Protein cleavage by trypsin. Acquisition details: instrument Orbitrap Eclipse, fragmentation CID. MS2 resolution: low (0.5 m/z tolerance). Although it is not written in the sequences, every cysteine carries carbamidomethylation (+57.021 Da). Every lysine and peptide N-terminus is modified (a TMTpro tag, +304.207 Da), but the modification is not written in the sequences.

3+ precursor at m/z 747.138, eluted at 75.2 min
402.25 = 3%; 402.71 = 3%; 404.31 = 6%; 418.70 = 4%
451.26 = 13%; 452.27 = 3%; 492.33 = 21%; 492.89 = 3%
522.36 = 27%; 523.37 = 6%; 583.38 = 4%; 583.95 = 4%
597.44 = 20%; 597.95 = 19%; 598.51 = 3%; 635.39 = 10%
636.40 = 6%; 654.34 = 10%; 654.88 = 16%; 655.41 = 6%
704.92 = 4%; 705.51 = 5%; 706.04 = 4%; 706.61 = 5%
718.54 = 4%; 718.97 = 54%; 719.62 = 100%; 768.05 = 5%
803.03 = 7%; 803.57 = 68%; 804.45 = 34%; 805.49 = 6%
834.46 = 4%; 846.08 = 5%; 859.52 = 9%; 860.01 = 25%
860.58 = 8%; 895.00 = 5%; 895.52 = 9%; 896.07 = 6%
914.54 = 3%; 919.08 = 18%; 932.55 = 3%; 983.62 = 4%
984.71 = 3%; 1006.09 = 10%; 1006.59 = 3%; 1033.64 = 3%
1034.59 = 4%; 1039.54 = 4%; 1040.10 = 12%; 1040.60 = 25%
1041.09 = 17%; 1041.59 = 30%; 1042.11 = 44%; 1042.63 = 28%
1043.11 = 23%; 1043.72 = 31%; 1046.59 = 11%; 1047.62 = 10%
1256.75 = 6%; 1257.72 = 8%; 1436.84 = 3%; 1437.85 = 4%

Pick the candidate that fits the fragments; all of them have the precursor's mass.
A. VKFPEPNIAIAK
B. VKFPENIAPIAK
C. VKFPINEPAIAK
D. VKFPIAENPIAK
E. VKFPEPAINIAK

Candidate C.

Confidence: 99%
Fragment annotation: 402.25 y5^2+, 404.31 b1, 451.26 y1, 452.27 y1 isotope, 492.33 b3^2+, 522.36 y2, 523.37 y2 isotope, 597.44 b5^2+, 635.39 y3, 654.88 b6^2+, 718.97 b7^2+, 803.03 b9^2+, 803.57 y5, 804.45 y5 isotope, 860.01 b10^2+, 895.52 b11^2+, 914.54 y6-H2O, 932.55 y6, 983.62 b3, 984.71 b3 isotope, 1046.59 y7, 1256.75 y9, 1436.84 b7